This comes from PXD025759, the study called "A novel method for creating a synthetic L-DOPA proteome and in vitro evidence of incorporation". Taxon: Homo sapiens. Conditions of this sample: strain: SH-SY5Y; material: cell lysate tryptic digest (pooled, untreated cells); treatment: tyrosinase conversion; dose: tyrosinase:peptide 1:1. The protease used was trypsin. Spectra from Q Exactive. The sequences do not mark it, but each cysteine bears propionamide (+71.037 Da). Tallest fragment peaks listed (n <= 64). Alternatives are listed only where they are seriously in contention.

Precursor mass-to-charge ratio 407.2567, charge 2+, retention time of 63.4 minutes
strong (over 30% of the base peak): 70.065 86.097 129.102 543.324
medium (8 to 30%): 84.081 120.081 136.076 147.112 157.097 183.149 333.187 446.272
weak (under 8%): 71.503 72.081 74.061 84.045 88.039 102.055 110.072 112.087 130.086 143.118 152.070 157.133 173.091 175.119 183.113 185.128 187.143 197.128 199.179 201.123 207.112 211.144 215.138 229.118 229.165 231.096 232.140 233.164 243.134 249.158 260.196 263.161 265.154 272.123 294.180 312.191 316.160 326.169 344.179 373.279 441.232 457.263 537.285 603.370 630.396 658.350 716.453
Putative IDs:
  PLTEILK 0.80
Observed mass: 812.499 Da
Annotated peaks: 86.097 is imm. L/I, 129.102 is y1-H2O, 70.065 is imm. P, 183.149 is a2, 147.112 is y1, 84.081 is imm. K-NH3, 130.086 is y1-NH3, 211.144 is b2, 603.370 is y5, 344.179 is internal LTE, 260.196 is y2, 294.180 is b3-H2O, 716.453 is y6, 102.055 is imm. E, 441.232 is b4, 84.045 is imm. E-H2O, 74.061 is imm. T, 373.279 is y3, 326.169 is internal LTE-H2O, 457.263 is internal LTEI, 312.191 is b3